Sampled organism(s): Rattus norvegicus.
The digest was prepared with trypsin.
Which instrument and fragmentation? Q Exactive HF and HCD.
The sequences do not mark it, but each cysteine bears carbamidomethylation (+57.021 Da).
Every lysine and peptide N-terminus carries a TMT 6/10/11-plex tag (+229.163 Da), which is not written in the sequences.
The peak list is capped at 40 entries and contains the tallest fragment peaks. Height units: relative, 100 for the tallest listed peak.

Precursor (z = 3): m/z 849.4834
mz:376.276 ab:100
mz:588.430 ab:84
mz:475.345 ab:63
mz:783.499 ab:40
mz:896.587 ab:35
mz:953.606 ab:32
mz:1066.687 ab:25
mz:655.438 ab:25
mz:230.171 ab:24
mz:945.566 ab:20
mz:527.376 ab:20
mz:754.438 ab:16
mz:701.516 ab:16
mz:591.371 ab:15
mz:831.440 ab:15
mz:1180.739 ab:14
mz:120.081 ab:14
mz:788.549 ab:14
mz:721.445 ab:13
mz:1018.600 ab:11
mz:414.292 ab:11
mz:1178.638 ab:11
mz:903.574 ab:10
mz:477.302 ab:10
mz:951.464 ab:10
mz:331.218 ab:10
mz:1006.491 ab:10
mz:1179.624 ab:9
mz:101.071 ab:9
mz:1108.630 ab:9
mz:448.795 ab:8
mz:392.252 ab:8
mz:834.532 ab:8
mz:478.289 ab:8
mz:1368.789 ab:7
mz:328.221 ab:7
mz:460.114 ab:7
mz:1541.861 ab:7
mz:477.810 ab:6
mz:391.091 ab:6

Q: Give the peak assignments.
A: Q immonium 101.071, whole tag 230.171, y1 376.276, CDD internal 391.091, b2 414.292, y2 475.345, b3 527.376, y3 588.430, b4 655.438, y4 701.516, b5 783.499, y5 788.549, b6 896.587, y6 903.574, b7 953.606, y7 1018.600, b8 1066.687, y8 1178.638, b9 1180.739, b11 1368.789

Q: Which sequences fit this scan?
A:
* AILQQLGLNSTCDDSILVK | 0.99